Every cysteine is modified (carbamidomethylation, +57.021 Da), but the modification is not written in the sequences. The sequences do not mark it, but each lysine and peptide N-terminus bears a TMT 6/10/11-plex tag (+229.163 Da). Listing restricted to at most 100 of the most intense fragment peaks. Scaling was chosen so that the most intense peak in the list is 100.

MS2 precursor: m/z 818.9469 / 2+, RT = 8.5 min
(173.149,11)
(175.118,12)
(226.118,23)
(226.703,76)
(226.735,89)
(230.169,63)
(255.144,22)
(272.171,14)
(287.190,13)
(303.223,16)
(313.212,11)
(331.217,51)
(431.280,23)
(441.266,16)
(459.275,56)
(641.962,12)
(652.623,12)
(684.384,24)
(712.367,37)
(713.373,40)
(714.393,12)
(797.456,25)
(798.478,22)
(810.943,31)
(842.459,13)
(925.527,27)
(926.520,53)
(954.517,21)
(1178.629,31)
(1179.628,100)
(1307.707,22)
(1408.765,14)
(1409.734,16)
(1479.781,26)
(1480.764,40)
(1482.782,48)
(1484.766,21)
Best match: TQPQLQPQSQPR
Conf.: 99%
Close rivals: none
PTMs: only the fixed ones
Calculated monoisotopic mass: 1635.8896 Da
Precursor error: -6.3 ppm
Matched intensity: 34%
Bonds covered: 6 of 11
Source protein: Uncharacterized protein At1g08160 (At1g08160, Q8VZ13)
Organism: Arabidopsis thaliana
Precursor neutral mass: 1635.879 Da
Residues whose order the peaks leave open: P3-Q4, L5-Q6, P7-Q10
Ion assignments:
* 175.118 = y1
* 230.169 = intact tag
* 255.144 = y2-NH3
* 272.171 = y2
* 303.223 = a1
* 331.217 = b1
* 431.280 = a2
* 441.266 = b2-H2O
* 459.275 = b2
* 684.384 = b4
* 712.367 = y6
* 925.527 = b6
* 1178.629 = y10

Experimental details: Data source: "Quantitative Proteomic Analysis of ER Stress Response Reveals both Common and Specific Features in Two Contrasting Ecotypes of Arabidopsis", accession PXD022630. Sampled organism(s): Arabidopsis thaliana. The protease here was trypsin. The measurements used Q Exactive as the mass spectrometer and HCD for fragmentation.